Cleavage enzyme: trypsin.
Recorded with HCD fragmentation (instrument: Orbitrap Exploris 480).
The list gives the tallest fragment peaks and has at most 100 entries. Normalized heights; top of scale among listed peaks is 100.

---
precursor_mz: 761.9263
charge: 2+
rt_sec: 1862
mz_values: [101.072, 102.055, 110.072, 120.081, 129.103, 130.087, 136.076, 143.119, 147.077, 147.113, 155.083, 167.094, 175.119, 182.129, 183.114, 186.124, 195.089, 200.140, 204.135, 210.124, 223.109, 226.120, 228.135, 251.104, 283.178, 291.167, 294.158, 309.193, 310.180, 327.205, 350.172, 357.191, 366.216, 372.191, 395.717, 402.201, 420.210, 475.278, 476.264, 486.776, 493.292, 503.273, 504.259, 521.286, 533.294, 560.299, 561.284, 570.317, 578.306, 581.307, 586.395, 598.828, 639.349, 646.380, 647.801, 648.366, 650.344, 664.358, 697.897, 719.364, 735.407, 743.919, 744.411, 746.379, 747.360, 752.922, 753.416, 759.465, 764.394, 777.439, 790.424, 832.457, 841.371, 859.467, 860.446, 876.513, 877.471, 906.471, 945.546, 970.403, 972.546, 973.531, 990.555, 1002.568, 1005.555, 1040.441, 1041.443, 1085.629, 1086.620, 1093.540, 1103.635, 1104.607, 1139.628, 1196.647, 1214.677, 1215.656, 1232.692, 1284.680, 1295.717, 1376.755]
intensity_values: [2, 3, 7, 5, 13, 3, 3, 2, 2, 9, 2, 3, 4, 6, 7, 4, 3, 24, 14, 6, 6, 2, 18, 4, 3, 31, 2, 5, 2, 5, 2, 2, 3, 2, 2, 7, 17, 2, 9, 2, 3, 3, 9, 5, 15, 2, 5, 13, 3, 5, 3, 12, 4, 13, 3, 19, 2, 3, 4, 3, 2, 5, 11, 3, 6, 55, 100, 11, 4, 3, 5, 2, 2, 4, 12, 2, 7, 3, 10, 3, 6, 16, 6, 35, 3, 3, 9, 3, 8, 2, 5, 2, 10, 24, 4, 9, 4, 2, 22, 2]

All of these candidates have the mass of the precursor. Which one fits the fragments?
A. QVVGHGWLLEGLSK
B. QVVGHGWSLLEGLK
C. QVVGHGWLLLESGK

C fits best. Matches among the b and y ions: 22 for A, 17 for B and 25 for C.

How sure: 0.99
Annotation: 101.072 a1; 102.055 E immonium; 110.072 H immonium; 129.103 y1-18; 130.087 y1-17; 147.113 y1; 167.094 internal GH-28; 186.124 y2-18; 195.089 internal GH; 200.140 a2; 204.135 y2; 210.124 b2-18; 228.135 b2; 291.167 y3; 294.158 internal VGH; 309.193 b3-18; 310.180 b3-17; 327.205 b3; 357.191 internal GWL; 366.216 b4-18; 402.201 y4-18; 420.210 y4; 486.776 b9-18^2; 493.292 a5; 503.273 b5-18; 504.259 b5-17; 521.286 b5; 533.294 y5; 560.299 b6-18; 561.284 b6-17; 570.317 y10^2; 578.306 b6; 598.828 y11^2; 646.380 y6; 648.366 y12^2; 697.897 y13^2; 746.379 b7-18; 747.360 b7-17; 752.922 parent-18^2; 753.416 parent-17^2; 759.465 y7; 764.394 b7; 859.467 b8-18; 860.446 b8-17; 877.471 b8; 945.546 y8; 972.546 b9-18; 973.531 b9-17; 990.555 b9; 1002.568 y9; 1085.629 b10-18; 1086.620 b10-17; 1103.635 b10; 1139.628 y10; 1196.647 y11; 1214.677 b11-18; 1215.656 b11-17; 1232.692 b11; 1295.717 y12